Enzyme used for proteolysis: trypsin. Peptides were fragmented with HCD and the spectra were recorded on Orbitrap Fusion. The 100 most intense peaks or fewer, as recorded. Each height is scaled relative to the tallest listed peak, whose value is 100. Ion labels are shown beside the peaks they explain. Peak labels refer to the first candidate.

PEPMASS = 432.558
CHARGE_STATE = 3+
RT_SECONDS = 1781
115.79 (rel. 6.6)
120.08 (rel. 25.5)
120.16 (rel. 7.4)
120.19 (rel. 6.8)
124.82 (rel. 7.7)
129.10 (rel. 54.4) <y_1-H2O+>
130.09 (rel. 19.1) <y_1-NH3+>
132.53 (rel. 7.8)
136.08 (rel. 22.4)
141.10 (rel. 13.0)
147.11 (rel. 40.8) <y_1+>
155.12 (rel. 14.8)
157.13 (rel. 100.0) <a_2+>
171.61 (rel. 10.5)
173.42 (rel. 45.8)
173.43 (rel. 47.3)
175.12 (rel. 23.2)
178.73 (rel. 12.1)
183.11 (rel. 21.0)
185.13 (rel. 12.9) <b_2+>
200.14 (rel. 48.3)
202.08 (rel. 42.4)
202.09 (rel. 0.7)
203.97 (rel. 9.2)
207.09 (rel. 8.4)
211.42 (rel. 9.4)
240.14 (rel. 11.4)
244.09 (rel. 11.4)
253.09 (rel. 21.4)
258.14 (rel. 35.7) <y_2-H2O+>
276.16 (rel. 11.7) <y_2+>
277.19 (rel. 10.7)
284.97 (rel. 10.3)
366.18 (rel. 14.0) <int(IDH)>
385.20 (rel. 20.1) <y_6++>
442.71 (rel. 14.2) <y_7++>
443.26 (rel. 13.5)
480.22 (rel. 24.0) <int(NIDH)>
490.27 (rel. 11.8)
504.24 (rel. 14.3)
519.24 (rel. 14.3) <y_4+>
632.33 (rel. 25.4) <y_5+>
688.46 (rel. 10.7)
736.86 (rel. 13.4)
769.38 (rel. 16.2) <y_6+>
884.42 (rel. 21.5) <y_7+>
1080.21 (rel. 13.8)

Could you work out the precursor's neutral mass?
M = (m/z − 1.00728) × 3 = 1294.652 Da.

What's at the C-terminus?
It is lysine (K).

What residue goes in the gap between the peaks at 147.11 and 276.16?
The separation is 129.05, consistent with glutamate (E) at residue mass 129.04.

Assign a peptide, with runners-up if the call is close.
ALNIDHLNEEK
Reliability: 99%
Could also be: none